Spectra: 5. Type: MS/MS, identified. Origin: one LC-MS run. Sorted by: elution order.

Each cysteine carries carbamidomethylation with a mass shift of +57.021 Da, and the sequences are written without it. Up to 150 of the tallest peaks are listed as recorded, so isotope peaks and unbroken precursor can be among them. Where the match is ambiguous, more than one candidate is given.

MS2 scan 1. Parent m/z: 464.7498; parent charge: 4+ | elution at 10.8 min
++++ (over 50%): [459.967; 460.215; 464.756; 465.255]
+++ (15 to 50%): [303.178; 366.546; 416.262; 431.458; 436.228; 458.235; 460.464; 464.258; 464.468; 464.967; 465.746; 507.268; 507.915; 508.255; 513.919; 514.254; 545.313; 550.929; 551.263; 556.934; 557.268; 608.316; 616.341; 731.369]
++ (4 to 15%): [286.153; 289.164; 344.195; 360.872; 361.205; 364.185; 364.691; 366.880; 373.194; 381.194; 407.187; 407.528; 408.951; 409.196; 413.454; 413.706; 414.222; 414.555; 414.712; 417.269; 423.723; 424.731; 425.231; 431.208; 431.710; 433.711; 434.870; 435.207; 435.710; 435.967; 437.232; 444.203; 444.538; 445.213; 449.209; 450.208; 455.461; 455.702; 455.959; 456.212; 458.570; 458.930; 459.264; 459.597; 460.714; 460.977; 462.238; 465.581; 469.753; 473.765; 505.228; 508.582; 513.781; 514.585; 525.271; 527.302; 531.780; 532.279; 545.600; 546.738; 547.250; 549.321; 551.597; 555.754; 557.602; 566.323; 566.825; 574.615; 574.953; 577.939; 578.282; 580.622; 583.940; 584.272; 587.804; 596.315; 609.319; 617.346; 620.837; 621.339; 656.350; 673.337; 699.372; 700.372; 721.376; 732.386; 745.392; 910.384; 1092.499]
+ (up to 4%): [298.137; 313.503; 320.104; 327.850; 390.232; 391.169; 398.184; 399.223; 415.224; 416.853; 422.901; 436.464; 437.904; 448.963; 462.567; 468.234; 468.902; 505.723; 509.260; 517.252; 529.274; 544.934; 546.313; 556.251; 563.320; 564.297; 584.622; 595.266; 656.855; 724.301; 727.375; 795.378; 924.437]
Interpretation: MRKPADKAQVDAELQR
Certainty: probable, 90%
Alternative assignments: none
Intensity explained: 19%; From protein: 1,4-alpha-glucan branching enzyme GlgB (glgB, Q1D654); Organism: Myxococcus xanthus; Observed mass: 1854.970 Da
Annotated peaks: 286.153 y_2-NH3, 303.178 y_2, 399.223 b_3-NH3, 414.222 b_11^3, 414.555 b_11^3 iso1, 416.262 y_3, 417.269 y_3 iso1, 437.904 b_12^3, 464.756 prec^4, 513.781 b_9^2, 527.302 y_4-H2O, 545.313 y_4, 546.313 y_4 iso1, 563.320 b_10^2, 566.323 b_5-H2O, 616.341 y_5, 617.346 y_5 iso1, 620.837 b_11^2, 621.339 b_11^2 iso1, 656.350 b_12^2, 656.855 b_12^2 iso1, 699.372 b_6, 731.369 y_6

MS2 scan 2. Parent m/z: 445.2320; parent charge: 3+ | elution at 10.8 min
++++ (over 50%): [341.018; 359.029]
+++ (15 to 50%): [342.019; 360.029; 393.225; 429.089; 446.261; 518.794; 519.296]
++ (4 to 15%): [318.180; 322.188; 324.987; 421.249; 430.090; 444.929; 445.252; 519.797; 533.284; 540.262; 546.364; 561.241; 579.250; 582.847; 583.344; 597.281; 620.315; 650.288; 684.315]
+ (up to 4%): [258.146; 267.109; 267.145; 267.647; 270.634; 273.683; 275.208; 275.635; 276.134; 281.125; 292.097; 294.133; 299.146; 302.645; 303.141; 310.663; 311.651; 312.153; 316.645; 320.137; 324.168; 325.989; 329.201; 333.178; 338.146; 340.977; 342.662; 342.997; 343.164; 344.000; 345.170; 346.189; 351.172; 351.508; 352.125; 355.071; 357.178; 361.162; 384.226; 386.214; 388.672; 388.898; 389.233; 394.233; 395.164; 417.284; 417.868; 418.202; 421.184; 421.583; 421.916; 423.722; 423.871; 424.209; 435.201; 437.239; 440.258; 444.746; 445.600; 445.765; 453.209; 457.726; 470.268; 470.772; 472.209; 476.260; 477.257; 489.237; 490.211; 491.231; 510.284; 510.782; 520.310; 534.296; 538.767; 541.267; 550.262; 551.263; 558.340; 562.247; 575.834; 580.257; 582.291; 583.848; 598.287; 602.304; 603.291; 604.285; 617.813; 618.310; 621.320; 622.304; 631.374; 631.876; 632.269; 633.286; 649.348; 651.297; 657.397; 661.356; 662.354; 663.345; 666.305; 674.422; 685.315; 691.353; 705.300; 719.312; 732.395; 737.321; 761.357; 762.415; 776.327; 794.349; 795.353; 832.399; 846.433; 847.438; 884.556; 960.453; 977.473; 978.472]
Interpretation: VASVMNAEDKAAK
Certainty: probable, 90%
Alternative assignments: none
Intensity explained: 5%; From protein: 3-hydroxyacyl-CoA dehydrogenase (MXAN_5136, Q1D233); Organism: Myxococcus xanthus; Observed mass: 1332.674 Da
Annotated peaks: 258.146 b_3, 417.284 y_4, 423.722 y_8^2, 489.237 y_9^2, 538.767 y_10^2, 550.262 b_11-NH3^2, 582.291 y_11^2, 602.304 b_6, 617.813 y_12^2, 618.310 y_12^2 iso1, 661.356 y_6, 732.395 y_7, 846.433 y_8, 847.438 y_8 iso1, 960.453 y_9-NH3, 977.473 y_9, 978.472 y_9 iso1
Probable second peptide in the scan: AEHGPSASGM[+15.9949]AFR (3+), giving 322.188 y_2, 338.146 b_3, 393.225 y_3, 540.262 y_4, 597.281 y_5, 684.315 y_6, 737.321 b_8, 794.349 b_9

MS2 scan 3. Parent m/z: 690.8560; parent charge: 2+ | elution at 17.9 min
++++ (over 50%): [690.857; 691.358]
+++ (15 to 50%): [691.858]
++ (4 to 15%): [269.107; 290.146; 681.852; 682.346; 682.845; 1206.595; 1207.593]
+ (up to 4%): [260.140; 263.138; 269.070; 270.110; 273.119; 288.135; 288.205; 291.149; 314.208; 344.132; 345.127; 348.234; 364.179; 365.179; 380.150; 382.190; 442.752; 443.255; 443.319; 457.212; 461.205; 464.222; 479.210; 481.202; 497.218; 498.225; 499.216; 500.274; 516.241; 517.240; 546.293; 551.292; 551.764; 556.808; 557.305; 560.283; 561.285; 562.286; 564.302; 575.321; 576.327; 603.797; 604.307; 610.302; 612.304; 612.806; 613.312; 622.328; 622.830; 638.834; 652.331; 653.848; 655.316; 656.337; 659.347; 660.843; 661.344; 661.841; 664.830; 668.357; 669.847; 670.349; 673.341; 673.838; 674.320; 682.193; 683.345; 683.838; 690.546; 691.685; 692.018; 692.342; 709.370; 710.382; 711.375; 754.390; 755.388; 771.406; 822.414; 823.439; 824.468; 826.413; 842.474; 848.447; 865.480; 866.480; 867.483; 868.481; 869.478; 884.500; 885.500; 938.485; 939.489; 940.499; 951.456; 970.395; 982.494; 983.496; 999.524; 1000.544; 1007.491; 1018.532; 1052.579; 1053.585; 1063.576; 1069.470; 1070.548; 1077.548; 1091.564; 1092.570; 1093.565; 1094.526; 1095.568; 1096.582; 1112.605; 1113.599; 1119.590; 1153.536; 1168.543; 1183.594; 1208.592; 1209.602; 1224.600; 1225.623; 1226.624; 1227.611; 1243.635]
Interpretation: HMLDLVRPEDR
Certainty: confident, 99%
Alternative assignments: none
Intensity explained: 88%; From protein: histidine kinase (MXAN_0612, Q1DEP3); Organism: Myxococcus xanthus; Observed mass: 1379.697 Da
Annotated peaks: 269.107 b_2, 270.110 b_2 iso1, 273.119 y_2-NH3, 290.146 y_2, 291.149 y_2 iso1, 364.179 b_3-H2O, 365.179 b_3-H2O iso1, 382.190 b_3, 442.752 y_7^2, 443.255 y_7^2 iso1, 479.210 b_4-H2O, 497.218 b_4, 498.225 b_4 iso1, 499.216 y_4-NH3, 516.241 y_4, 546.293 b_9^2, 556.808 y_9^2, 557.305 y_9^2 iso1, 603.797 b_10^2, 610.302 b_5, 622.328 y_10^2, 622.830 y_10^2 iso1, 655.316 y_5-NH3, 681.852 prec-H2O^2, 682.346 prec-NH3^2, 682.845 prec-NH3^2 iso1, 683.345 prec-NH3^2 iso2, 690.857 prec^2, 691.358 prec^2 iso1, 691.858 prec^2 iso2, 709.370 b_6, 754.390 y_6-NH3, 755.388 y_6-NH3 iso1, 771.406 y_6, 848.447 b_7-NH3, 865.480 b_7, 866.480 y_7-H2O, 867.483 y_7-H2O iso1, 868.481 y_7-H2O iso2, 869.478 y_7-H2O iso3, 884.500 y_7, 885.500 y_7 iso1, 982.494 y_8-NH3, 983.496 y_8-NH3 iso1, 999.524 y_8, 1063.576 a_9, 1091.564 b_9, 1092.570 b_9 iso1, 1093.565 b_9 iso2, 1095.568 y_9-NH3, 1112.605 y_9, 1113.599 y_9 iso1, 1206.595 b_10, 1207.593 b_10 iso1, 1208.592 b_10 iso2, 1209.602 b_10 iso3, 1226.624 y_10-NH3, 1243.635 y_10

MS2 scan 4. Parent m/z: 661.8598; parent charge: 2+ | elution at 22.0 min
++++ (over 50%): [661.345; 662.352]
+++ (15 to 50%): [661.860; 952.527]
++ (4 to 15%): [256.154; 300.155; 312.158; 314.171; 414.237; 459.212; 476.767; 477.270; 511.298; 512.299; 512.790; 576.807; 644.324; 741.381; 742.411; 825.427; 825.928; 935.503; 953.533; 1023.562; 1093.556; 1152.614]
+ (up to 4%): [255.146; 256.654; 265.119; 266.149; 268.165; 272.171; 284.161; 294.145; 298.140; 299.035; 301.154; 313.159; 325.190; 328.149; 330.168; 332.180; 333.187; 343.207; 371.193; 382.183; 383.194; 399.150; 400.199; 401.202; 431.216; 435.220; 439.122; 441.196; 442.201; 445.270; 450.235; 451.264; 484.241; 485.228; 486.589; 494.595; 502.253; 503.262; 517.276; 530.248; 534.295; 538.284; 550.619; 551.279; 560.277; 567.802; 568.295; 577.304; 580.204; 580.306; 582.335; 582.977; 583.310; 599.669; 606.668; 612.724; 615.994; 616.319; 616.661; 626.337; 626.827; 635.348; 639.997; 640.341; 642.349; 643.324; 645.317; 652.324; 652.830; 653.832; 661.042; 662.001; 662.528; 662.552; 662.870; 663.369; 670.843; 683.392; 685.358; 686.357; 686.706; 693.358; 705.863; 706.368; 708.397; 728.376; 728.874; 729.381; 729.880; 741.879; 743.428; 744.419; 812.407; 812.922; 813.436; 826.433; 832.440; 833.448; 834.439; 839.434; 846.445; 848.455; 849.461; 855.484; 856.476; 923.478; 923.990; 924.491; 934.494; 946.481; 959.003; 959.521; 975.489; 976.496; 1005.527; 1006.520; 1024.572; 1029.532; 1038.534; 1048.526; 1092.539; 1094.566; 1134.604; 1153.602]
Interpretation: AVEAPFKEYIR
Certainty: confident, 99%
Alternative assignments: none
Intensity explained: 27%; From protein: Luciferase-like monooxygenase family protein (MXAN_3937, Q1D5F6); Organism: Myxococcus xanthus; Observed mass: 1321.705 Da
Annotated peaks: 298.140 internal EAP, 300.155 b_3, 371.193 b_4, 450.235 b_5-H2O, 451.264 y_3, 476.767 y_7^2, 477.270 y_7^2 iso1, 534.295 internal KEYI, 567.802 y_9-H2O^2, 568.295 y_9-NH3^2, 576.807 y_9^2, 577.304 y_9^2 iso1, 580.306 y_4, 626.337 y_10^2, 661.860 prec^2, 708.397 y_5, 855.484 y_6, 935.503 y_7-NH3, 952.527 y_7, 953.533 y_7 iso1, 1006.520 y_8-NH3, 1023.562 y_8, 1024.572 y_8 iso1, 1134.604 y_9-H2O, 1152.614 y_9

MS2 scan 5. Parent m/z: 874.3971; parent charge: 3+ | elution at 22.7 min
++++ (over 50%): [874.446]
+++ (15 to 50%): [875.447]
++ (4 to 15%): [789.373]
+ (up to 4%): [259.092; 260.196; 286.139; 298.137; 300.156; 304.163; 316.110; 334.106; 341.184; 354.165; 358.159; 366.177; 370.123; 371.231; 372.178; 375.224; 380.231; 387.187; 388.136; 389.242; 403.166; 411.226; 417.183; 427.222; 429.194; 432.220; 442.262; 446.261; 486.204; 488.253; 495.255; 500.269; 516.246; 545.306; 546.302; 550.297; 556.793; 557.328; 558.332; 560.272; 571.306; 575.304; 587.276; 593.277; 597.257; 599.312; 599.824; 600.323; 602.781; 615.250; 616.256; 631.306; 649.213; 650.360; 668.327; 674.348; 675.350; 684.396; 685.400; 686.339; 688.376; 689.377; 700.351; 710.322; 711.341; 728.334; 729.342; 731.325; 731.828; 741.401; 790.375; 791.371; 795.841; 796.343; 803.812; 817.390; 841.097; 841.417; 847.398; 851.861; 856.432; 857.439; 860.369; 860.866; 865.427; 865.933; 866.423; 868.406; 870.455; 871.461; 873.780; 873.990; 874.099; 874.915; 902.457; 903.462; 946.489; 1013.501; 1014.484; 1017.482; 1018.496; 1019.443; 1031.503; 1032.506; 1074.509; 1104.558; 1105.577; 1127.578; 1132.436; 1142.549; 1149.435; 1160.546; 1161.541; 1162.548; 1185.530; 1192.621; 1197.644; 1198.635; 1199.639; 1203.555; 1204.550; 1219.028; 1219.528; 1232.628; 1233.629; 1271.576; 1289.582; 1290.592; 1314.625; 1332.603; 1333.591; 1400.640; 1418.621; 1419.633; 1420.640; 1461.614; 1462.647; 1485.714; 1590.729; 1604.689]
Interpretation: AIKEELGEM[+15.9949]GEEEEELDELQER
Certainty: confident, 99%
Alternative assignments: none
Intensity explained: 25%; Observed mass: 2620.169 Da
Annotated peaks: 259.092 internal EE, 300.156 internal ELG, 304.163 y_2, 334.106 internal GEM[+15.9949], 354.165 internal EEL-H2O, 358.159 internal ELD, 370.123 internal EEE-H2O, 371.231 internal IKE, 372.178 internal EEL, 387.187 internal KEE, 388.136 internal EEE, 427.222 b_8-NH3^2, 429.194 internal EELG, 432.220 y_3, 442.262 b_4, 500.269 internal IKEE, 516.246 y_8^2, 545.306 y_4, 571.306 b_5, 593.277 b_11-H2O^2, 674.348 y_5, 675.350 y_5 iso1, 684.396 b_6, 685.400 b_6 iso1, 731.325 b_13^2, 731.828 b_13^2 iso1, 741.401 b_7, 789.373 y_6, 790.375 y_6 iso1, 795.841 b_14^2, 796.343 b_14^2 iso1, 851.861 b_15-NH3^2, 860.369 b_15^2, 860.866 b_15^2 iso1, 868.406 prec-H2O^3, 870.455 b_8, 871.461 b_8 iso1, 902.457 y_7, 903.462 y_7 iso1, 1013.501 y_8-H2O, 1014.484 y_8-NH3, 1017.482 b_9, 1031.503 y_8, 1032.506 y_8 iso1, 1074.509 b_10, 1142.549 y_9-H2O, 1160.546 y_9, 1161.541 y_9 iso1, 1162.548 y_9 iso2, 1185.530 b_11-H2O, 1203.555 b_11, 1204.550 b_11 iso1, 1219.028 y_20^2, 1219.528 y_20^2 iso1, 1271.576 y_10-H2O, 1289.582 y_10, 1290.592 y_10 iso1, 1332.603 b_12, 1400.640 y_11-H2O, 1418.621 y_11, 1419.633 y_11 iso1, 1420.640 y_11 iso2, 1461.614 b_13, 1604.689 y_13

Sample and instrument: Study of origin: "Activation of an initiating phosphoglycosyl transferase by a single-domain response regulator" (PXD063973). Organism of origin: Myxococcus xanthus DK 1622. The study asks how the phosphorylated single-domain response regulator EpsW activates exopolysaccharide biosynthesis in Myxococcus xanthus. It compares whole-cell proteomes of an epsW deletion mutant and wild type, and uses MiniTurbo proximity labelling (mTurbo-EpsW versus an sfGFP-mTurbo control) in wild type, difE and difD difG mutant backgrounds to find EpsW interaction partners. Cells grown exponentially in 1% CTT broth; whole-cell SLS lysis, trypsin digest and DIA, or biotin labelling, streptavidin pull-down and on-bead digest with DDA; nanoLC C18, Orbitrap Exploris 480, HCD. Recorded for this sample: strain: DK1622 background; material: cells. The proteins were cleaved with trypsin. Fragment spectra were generated by HCD and measured on Orbitrap Exploris 480.